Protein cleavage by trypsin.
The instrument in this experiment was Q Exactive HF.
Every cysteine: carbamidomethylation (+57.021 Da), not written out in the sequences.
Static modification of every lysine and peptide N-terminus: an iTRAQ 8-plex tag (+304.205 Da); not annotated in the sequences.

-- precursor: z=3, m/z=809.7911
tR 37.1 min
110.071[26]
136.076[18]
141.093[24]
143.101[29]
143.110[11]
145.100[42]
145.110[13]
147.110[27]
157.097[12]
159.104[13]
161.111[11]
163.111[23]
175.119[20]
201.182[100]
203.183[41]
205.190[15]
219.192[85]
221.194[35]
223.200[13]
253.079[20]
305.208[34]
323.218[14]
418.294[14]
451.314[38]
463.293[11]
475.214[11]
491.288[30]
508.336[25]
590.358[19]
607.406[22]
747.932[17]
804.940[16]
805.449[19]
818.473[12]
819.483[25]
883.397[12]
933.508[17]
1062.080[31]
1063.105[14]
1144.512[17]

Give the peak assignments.
451.314 → y_1
508.336 → y_2
607.406 → y_3
819.483 → y_5
805.449 → y_9++
491.288 → b_1
590.358 → b_2
818.473 → b_4
804.940 → b_8++
463.293 → a_1
305.208 → intact tag

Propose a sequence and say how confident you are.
{"WVLDDKENPDVGK": "very high"}

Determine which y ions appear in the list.
y1, y2, y3, y5 and y9.

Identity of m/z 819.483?
m/z: 819.483 | Ion: y_5 | Description: the last 5 residues (PDVGK), charge 1+

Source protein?
Protein mesh (C7M84_003489, A0A423TMW9), residues 802 to 814.

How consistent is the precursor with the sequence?
The m/z calculates to 809.7931, so the error is -2.4 ppm.